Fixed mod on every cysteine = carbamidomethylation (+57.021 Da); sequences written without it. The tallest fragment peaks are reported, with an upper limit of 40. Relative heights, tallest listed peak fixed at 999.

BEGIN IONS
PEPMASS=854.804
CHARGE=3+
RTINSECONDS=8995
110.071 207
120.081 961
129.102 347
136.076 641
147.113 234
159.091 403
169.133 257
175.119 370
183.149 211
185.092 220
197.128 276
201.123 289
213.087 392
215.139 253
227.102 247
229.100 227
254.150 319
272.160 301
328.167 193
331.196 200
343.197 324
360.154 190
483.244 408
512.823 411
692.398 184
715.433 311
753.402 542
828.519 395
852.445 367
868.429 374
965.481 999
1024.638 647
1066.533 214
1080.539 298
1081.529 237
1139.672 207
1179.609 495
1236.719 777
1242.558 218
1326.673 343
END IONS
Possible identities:
1) PDKPATLEPMVFPDPVISIAVTPK	very likely, 90%
Mods: none
Molecular formula: C119H192N26O34S
Theoretical neutral mass: 2561.3815 Da
Explained intensity: 63%
Bonds covered: 10 of 23
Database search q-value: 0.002
Specificity: one end was not made by the enzyme
Stretches of unproven order: P1-D2, K3-E8, P9-M10, P15-V16, S18-P23
Fragment annotation: Imm-F at 120.081; y12 at 1236.719; y10 at 1024.638; b11 at 1179.609; y10^2+ at 512.823; y8 at 828.519; b2 at 213.087; b8 at 852.445; y1-18 at 129.102; b12 at 1326.673; internal-SIA-18 at 254.150; y7 at 715.433; internal-SIA at 272.160; b10 at 1080.539; internal-IS at 201.123; internal-PV at 197.128; internal-PV-28 at 169.133; internal-TL at 215.139; internal-EP at 227.102; y1 at 147.113; internal-PM at 229.100; a2 at 185.092; y11 at 1139.672; internal-PMV at 328.167; internal-FPD at 360.154; y13^2+ at 692.398

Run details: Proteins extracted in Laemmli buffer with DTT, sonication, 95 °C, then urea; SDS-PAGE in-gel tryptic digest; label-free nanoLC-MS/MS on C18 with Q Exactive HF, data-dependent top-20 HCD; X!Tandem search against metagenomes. The proteins underwent trypsin digestion.